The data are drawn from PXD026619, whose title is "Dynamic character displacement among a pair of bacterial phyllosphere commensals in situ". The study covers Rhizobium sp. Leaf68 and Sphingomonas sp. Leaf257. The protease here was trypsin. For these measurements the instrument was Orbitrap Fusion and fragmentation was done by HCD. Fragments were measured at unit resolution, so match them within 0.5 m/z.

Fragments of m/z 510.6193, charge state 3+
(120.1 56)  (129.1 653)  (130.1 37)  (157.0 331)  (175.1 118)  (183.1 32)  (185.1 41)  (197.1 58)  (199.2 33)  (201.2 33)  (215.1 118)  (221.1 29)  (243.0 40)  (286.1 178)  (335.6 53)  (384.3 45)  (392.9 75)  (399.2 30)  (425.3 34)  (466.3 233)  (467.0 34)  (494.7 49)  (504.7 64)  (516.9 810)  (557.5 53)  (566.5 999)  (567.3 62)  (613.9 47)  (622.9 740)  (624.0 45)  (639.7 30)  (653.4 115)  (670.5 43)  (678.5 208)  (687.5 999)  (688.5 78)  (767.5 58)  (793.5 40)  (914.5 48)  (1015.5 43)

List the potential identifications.
GVEIVTFNPLRER
Confidence in the match: almost certain, 99%

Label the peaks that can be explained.
m/z 175.1: y(1)
m/z 670.5: y(5)
m/z 335.6: y(5)++
m/z 392.9: y(6)++
m/z 466.3: y(7)++
m/z 516.9: y(8)++
m/z 566.5: y(9)++
m/z 622.9: y(10)++
m/z 687.5: y(11)++
m/z 157.0: b(2)
m/z 286.1: b(3)
m/z 399.2: b(4)
m/z 653.4: y(5)-NH3
m/z 1015.5: y(8)-NH3
m/z 129.1: a(2)
m/z 678.5: b(12)++ or y(11)-H2O++
m/z 504.7: precursor-H2O+++
m/z 120.1: imm F

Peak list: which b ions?
b2, b3 and b4.

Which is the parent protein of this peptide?
FdhF/YdeP family oxidoreductase (HKX05_07775, A0A7Y7QSN9, Sphingomonas sanguinis), residues 240 to 252 (not unique: other genes encoding it, 4).

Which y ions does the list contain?
y1, y5, y6, y7, y8, y9, y10 and y11.

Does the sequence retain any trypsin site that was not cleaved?
Count: 1. Location: after R11.